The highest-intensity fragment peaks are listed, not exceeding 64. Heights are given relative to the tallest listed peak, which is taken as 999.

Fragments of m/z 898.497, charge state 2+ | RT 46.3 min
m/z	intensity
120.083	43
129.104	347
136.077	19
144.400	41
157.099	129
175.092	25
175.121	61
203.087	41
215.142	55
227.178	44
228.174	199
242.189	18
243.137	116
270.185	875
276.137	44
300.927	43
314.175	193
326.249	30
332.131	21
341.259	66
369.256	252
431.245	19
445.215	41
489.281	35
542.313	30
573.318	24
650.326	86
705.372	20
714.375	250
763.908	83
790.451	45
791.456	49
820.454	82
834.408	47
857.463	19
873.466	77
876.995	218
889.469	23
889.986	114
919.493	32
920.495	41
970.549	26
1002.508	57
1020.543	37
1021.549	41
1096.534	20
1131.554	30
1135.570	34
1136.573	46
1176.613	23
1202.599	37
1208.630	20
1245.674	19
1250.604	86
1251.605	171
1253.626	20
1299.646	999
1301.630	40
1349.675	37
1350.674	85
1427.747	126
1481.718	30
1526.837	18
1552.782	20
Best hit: [+43.0058]-ILVKPAEEGSGVAAGGAAR
Confidence: good, 85%
Modifications: carbamylation on the N-terminus
Monoisotopic mass: 1794.9588 Da
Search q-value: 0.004
Protein match: Small ribosomal subunit protein uS5 (rpsE, A0AB35FZU4)
Residues: 96-114
Organism: Leuconostoc gelidum
Precursor neutral mass: 1794.979 Da
Explained peaks: y1 175.121, y5 431.245, y7 573.318, y11 873.466, y12 1002.508, y13 1131.554, y14 1202.599, y15 1299.646, y15++ 650.326, y16 1427.747, y16++ 714.375, y17++ 763.908, y18++ 820.454, b1 157.099, b2 270.185, b3 369.256, y16-H2O++ 705.372, a1 129.104, a2 242.189, a3 341.259, prec-NH3++ 889.986, internal-VK 228.174

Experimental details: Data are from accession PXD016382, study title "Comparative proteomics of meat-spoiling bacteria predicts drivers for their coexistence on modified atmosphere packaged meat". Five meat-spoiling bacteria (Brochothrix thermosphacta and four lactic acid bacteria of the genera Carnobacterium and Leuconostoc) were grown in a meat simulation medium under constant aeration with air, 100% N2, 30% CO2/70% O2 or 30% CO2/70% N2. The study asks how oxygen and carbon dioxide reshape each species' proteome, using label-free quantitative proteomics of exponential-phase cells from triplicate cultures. Digestion was done with trypsin. Fragmentation by HCD; spectra measured on Q Exactive HF-X.